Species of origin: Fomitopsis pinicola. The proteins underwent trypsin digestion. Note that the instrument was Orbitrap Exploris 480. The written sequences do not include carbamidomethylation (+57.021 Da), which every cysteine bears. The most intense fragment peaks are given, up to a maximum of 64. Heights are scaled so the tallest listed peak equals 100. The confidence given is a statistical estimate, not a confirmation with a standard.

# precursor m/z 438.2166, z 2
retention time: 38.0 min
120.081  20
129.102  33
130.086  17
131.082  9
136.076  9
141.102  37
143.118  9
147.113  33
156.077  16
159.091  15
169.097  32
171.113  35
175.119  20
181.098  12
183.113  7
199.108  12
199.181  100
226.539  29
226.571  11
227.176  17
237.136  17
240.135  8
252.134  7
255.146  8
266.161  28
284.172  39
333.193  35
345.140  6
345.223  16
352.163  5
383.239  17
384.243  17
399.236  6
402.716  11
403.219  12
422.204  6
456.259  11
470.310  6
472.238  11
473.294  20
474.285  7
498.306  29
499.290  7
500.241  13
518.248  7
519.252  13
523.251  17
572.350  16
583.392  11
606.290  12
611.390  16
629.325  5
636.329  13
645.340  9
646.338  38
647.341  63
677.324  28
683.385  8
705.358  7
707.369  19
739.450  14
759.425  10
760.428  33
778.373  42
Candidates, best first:
#1 PTASGEWK [confident, 99%]
Monoisotopic mass: 874.4185 Da; Precursor error: +0.2 ppm; Intensity explained: 25%; Backbone bonds with an ion: 6 of 7; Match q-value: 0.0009; Observed mass: 874.419 Da; Termini: one end was not made by the enzyme; Stretches of unproven order: G5-E6
Fragment assignments:
| m/z | ion |
|---|---|
| 147.113 | y1 |
| 333.193 | y2 |
| 519.252 | y4 |
| 606.290 | y5 |
| 677.324 | y6 |
| 778.373 | y7 |
| 199.108 | b2 |
| 129.102 | y1-18 |
| 130.086 | y1-17 |
| 181.098 | b2-18 |
| 252.134 | b3-18 |
| 171.113 | a2 |
| 345.140 | ASGE internal |
| 159.091 | immonium W |